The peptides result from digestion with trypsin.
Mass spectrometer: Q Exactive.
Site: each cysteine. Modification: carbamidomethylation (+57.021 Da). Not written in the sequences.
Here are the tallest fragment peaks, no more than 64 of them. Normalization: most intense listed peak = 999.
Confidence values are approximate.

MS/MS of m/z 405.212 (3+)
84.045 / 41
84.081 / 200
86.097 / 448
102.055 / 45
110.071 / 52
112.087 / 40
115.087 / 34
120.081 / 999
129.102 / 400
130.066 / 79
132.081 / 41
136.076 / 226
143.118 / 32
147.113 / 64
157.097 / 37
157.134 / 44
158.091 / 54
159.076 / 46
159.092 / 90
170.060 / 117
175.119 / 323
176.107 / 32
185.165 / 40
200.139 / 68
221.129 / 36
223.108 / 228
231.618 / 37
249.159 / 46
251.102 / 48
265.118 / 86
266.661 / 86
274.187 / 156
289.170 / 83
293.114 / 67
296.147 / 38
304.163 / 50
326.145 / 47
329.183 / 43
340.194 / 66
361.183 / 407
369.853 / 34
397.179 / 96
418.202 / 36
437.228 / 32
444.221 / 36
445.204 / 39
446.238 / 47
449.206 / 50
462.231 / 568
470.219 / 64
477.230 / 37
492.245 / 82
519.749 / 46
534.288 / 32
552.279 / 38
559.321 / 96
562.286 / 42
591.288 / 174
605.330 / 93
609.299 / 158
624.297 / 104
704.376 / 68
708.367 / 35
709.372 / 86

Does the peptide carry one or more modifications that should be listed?
No, none.

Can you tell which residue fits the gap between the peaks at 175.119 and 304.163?
The spacing of 129.044 matches glutamate (E), whose residue mass is 129.043.

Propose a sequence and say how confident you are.
AKEYLFTGER (confidence 0.99)

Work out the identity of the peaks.
120.081 immonium F
462.231 y4
86.097 immonium L/I
361.183 y3
175.119 y1
223.108 y4-NH3²⁺
136.076 immonium Y
84.081 immonium K-NH3
591.288 y5-H2O
609.299 y5
605.330 b5
265.118 EY-CO internal
492.245 b4
704.376 y6-H2O
200.139 b2
293.114 EY internal
158.091 y1-NH3
304.163 y2
159.076 TG internal
102.055 immonium E
329.183 b3
84.045 immonium E-H2O
112.087 immonium R-NH3
445.204 y4-NH3
296.147 y5-H2O²⁺
231.618 y4²⁺
444.221 y4-H2O

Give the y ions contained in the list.
y1, y2, y3, y4 and y5.

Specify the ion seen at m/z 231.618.
You are looking at y4²⁺ at m/z 231.618, which corresponds to the last 4 residues (TGER), charge 2+.

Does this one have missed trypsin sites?
1, after K2.